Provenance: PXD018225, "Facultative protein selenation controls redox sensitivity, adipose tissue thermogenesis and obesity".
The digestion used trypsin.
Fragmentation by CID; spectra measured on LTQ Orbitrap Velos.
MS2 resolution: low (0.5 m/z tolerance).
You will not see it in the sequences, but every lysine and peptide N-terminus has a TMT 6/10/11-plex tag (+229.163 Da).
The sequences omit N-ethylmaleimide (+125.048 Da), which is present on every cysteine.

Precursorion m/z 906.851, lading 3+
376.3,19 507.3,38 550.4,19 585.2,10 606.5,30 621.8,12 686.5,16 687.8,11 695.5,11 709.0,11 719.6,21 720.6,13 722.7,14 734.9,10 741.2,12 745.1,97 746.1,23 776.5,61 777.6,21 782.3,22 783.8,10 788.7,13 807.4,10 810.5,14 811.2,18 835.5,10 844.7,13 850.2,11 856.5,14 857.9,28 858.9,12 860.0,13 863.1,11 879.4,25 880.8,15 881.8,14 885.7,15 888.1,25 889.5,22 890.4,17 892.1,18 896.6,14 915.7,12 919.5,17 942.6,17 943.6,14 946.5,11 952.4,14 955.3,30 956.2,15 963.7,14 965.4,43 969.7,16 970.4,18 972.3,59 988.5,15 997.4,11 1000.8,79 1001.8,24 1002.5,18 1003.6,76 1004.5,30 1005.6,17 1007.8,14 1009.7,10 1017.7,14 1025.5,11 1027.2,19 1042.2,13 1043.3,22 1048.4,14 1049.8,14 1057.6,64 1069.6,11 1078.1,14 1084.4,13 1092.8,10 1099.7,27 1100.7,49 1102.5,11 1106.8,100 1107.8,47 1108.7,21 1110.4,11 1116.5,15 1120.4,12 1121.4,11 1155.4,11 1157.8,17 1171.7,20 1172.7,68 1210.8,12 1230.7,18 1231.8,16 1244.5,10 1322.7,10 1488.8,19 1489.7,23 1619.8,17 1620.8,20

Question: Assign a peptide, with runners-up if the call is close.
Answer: MSANSGLLPASMVMPLLGLVMK
Reliability: near certain, 99%

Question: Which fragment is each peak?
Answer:
* 1106.8 = b20^2
* 745.1 = b13^2
* 1003.6 = b8
* 776.5 = y5
* 972.3 = b17^2
* 1100.7 = b9 or y19^2
* 507.3 = y2
* 1004.5 = b8 M+1
* 606.5 = y3
* 1099.7 = y8
* 889.5 = y6
* 719.6 = y4
* 777.6 = y5 M+1
* 1171.7 = b10
* 1620.8 = b14 M+1
* 1488.8 = b13
* 376.3 = y1
* 1002.5 = y7
* 1230.7 = y9
* 1619.8 = b14
* 1231.8 = y9 M+1
* 720.6 = y4 M+1
* 695.5 = b12^2

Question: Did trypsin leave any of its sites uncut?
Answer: No.